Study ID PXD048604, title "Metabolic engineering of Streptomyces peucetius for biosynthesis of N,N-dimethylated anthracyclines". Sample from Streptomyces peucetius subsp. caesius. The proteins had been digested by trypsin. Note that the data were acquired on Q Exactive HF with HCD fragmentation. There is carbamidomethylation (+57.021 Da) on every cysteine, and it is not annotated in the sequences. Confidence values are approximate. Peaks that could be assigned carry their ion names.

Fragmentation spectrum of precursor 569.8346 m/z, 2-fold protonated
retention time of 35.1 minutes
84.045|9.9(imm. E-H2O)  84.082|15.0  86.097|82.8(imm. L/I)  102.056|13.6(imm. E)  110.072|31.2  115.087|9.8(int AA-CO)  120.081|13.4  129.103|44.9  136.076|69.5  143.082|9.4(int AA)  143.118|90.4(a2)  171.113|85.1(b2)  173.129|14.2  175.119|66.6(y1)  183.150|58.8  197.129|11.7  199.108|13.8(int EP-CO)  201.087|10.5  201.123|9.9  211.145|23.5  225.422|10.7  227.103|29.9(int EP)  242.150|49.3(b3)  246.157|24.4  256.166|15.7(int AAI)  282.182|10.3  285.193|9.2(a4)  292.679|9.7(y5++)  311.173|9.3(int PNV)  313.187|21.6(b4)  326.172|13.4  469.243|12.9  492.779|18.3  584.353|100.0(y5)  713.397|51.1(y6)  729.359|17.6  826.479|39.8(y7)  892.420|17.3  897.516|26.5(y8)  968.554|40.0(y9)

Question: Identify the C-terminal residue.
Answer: Arginine, symbol R.

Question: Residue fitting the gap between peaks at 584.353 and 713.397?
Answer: The residue mass of glutamate (E) is 129.043, which matches the gap of 129.044.

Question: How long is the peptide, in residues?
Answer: The peptide is 11 residues long.

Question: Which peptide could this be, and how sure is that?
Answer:
1. AVAAIEPNVVR (almost certain)

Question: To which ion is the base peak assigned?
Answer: You are looking at y5 at m/z 584.353, which corresponds to the last 5 residues (PNVVR), charge 1+.

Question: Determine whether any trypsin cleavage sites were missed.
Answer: Zero missed sites.